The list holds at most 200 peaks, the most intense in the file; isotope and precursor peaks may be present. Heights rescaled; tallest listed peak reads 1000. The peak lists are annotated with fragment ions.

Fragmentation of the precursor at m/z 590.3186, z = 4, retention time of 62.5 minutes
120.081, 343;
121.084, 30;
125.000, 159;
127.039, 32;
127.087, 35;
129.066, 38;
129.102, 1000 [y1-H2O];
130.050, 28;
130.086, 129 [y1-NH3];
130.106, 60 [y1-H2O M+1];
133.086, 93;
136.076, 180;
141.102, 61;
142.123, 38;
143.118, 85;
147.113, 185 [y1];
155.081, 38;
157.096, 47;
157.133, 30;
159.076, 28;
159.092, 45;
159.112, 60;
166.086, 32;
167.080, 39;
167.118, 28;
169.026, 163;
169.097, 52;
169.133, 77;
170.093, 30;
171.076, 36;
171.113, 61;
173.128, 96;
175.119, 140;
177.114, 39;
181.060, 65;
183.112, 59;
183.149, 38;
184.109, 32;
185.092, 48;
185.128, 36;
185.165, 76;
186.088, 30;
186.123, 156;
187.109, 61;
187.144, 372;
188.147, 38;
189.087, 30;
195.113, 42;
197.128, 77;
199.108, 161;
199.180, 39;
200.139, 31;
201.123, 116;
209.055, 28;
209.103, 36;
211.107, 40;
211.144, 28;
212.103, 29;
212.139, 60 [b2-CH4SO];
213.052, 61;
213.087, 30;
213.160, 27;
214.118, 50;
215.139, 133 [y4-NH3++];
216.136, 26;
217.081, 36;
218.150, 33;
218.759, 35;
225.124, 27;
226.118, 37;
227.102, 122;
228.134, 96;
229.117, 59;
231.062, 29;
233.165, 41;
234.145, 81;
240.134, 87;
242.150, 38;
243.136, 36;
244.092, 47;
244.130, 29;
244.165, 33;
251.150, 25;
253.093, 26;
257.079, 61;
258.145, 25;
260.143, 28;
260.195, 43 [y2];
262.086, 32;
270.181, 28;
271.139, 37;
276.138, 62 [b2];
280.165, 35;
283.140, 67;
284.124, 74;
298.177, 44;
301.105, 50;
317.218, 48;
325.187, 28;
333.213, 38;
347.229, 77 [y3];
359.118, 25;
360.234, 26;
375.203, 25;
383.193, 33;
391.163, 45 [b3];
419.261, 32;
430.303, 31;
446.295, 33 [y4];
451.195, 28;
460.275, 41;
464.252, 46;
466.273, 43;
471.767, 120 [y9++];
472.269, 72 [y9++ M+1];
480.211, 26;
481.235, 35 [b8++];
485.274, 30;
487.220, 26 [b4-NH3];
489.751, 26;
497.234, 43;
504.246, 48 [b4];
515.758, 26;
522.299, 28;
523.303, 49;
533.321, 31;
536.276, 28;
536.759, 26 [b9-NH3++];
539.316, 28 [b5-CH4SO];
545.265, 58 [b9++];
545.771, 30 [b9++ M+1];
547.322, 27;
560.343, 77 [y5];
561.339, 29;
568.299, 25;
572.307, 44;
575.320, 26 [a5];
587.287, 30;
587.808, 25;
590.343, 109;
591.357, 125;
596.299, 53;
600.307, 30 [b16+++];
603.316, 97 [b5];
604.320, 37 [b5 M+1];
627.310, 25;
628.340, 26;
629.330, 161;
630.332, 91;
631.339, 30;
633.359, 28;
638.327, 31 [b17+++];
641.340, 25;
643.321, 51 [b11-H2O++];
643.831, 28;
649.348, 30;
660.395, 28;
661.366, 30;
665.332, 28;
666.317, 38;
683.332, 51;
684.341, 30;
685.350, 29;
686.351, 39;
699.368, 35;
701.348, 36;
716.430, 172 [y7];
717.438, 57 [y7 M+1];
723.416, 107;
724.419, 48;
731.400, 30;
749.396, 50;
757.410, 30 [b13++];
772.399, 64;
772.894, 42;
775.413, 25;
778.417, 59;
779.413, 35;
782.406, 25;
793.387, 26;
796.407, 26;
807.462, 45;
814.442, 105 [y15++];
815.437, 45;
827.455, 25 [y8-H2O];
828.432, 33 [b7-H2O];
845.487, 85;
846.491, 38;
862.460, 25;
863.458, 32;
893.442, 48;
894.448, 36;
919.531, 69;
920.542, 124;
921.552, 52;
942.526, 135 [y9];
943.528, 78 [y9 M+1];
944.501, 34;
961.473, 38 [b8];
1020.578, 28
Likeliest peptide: M(+15.99)KDLVKDDQLTIPEGVNVSIK - 0.99
Modified residues: oxidation on M1
Error: -2.5 ppm
Backbone bonds with an ion: 15 of 20
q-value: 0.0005
Neutral mass: 2357.245 Da
Residues the ladder does not order: M1-K2, L10-I12, G15-V16

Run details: Cleaved with trypsin. Mass spectrometer Q Exactive, fragmentation HCD.